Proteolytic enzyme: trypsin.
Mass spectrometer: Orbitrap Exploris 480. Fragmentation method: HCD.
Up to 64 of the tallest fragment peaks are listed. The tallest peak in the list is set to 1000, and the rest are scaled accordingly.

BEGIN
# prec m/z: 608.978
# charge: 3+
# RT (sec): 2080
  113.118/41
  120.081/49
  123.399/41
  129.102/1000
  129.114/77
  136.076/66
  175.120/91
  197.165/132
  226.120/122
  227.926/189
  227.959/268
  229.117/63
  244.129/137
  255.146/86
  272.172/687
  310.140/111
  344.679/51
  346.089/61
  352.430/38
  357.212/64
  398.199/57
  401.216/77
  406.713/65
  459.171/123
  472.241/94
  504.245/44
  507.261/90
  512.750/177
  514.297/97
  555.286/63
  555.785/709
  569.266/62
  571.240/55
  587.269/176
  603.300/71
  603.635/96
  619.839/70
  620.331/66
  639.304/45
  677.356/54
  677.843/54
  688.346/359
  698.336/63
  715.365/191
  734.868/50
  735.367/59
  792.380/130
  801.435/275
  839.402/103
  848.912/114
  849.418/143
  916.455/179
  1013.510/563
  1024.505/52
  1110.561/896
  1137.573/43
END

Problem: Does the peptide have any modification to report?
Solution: Yes, the peptide has propionamide on C11.

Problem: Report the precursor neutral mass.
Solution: Using (m/z − 1.00728) × 3, the mass is 1823.912 Da.

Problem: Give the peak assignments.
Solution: y1 = 175.12, y2 = 272.17, y3 = 401.22, y4 = 514.30, y5 = 688.35, y5^2 = 344.68, y6 = 801.44, y7 = 916.46, y8 = 1013.51, y8^2 = 507.26, y9 = 1110.56, y9^2 = 555.79, y10^2 = 619.84, y11^2 = 677.36, y12^2 = 734.87, y13^2 = 792.38, y14^2 = 848.91, b3 = 357.21, b4 = 472.24, b5 = 587.27, b6 = 715.37, b7^2 = 406.71, b9 = 1024.51, b9^2 = 512.75, b10 = 1137.57, y2-17 = 255.15, b5-18 = 569.27, b6-17 = 698.34, b7-17^2 = 398.20, b9-17^2 = 504.25, p-17^3 = 603.30, int. LD = 229.12, int. DK = 244.13, int. PPD = 310.14, int. DDD = 346.09, int. LDDD = 459.17, Imm-R = 129.11, p-17^3+i = 603.64, y12^2+i = 735.37, y14^2+i = 849.42

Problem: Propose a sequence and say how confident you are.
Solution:
1. KLDDDKPPDIC[+71.0371]LEPR - good

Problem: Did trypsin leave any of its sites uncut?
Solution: 1 missed: after K1.

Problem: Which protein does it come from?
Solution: PHD finger protein 24 (Phf24, Q80TL4, Mus musculus), residues 110 to 124; number of other genes with the same peptide: 2.